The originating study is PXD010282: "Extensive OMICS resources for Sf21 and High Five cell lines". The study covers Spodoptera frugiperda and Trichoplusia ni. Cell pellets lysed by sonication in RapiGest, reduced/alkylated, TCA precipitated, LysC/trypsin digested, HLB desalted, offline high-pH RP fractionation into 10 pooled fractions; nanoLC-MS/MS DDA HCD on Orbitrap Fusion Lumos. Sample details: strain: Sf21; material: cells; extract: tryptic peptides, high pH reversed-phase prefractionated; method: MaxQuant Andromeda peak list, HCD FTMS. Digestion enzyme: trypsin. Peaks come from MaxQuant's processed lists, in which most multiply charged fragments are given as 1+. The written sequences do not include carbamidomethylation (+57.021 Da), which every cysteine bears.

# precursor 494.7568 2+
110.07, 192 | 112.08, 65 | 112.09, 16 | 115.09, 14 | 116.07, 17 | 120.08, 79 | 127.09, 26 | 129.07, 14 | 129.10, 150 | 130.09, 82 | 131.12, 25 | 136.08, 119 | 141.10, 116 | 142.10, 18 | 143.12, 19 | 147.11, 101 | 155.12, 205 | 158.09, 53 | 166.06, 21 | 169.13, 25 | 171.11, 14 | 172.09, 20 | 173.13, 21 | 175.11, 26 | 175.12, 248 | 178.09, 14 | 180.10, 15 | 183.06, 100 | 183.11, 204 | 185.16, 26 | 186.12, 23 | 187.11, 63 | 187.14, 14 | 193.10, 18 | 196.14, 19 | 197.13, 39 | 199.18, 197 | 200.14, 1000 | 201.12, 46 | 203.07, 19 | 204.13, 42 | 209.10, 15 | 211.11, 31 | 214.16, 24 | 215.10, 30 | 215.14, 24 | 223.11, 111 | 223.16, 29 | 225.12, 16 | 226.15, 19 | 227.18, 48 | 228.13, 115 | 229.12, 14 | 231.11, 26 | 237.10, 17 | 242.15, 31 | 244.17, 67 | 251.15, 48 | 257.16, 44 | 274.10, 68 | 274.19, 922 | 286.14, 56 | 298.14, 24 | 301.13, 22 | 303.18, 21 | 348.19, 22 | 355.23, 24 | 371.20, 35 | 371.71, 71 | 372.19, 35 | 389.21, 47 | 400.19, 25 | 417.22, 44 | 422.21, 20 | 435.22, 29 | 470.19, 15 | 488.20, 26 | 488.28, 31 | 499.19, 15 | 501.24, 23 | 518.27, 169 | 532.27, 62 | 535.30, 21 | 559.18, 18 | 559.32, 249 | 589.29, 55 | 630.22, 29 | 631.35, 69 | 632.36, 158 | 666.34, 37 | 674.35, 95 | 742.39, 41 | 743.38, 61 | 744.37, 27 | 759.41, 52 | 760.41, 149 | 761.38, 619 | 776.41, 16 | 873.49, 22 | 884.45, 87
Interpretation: NISDAVDVR
Certainty: near certain
Other contenders: -
Mods: none | Calculated mass: 987.4985 Da | Intensity explained: 52% | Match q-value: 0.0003 | Order not shown by the fragments: N1-I2
Annotated peaks: 112.09 = imm(R-NH3), 143.12 = internal AV-CO, 158.09 = y1-NH3, 171.11 = internal AV, 173.13 = internal IS-CO, 175.12 = y1, 183.11 = internal IS-H2O, 187.11 = internal VD-CO, 200.14 = a2, 201.12 = internal IS, 203.07 = internal SD, 211.11 = b2-NH3, 215.10 = internal VD, 228.13 = b2, 257.16 = y2-NH3, 274.10 = internal SDA, 274.19 = y2, 286.14 = internal DAV, 298.14 = b3-NH3, 371.20 = y3-H2O, 372.19 = y3-NH3, 389.21 = y3, 488.28 = y4, 559.32 = y5, 674.35 = y6, 761.38 = y7